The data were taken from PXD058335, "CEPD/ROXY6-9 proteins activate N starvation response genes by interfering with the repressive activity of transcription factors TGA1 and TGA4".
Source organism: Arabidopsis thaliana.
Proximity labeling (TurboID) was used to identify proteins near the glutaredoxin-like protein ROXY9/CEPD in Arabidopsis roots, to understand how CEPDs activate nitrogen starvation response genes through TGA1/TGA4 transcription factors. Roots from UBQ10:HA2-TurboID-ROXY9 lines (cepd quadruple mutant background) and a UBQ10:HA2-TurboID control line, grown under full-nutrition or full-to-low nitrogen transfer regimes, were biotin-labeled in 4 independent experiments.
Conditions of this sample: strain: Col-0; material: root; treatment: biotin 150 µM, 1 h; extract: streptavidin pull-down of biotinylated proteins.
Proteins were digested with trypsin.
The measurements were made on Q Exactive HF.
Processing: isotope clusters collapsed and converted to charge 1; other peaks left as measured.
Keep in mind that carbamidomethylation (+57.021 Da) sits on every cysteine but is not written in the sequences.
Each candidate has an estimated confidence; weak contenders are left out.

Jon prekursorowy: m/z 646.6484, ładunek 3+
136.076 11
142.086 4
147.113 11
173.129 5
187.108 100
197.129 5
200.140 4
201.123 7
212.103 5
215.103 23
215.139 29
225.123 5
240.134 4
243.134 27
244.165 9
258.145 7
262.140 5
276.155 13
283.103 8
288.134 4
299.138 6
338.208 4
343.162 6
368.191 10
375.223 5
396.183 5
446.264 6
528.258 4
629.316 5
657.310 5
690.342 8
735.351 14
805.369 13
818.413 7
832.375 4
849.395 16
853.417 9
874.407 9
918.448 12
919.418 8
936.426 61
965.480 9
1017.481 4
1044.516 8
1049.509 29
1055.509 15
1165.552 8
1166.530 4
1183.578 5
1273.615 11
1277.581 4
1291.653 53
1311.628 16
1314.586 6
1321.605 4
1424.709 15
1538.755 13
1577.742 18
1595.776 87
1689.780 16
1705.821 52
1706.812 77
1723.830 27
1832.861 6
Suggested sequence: DVQGNIQQHLDNNSVEK 99%
Formula: C79H128N26O31
Precursor mass error: -0.3 ppm
Backbone bonds with an ion: 13 of 16
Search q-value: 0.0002
Measured neutral mass: 1936.923 Da
Fragment matches: 147.113 is y_1, 187.108 is a_2, 215.103 is b_2, 258.145 is y_2-H2O, 276.155 is y_2, 343.162 is b_3, 375.223 is y_3, 528.258 is y_9(2+), 690.342 is y_6, 805.369 is y_7, 853.417 is y_15-H2O(2+), 918.448 is y_8, 1055.509 is y_9, 1165.552 is y_10-H2O, 1166.530 is y_10-NH3, 1183.578 is y_10, 1311.628 is y_11, 1424.709 is y_12, 1538.755 is y_13, 1595.776 is y_14, 1705.821 is y_15-H2O, 1706.812 is y_15-NH3, 1723.830 is y_15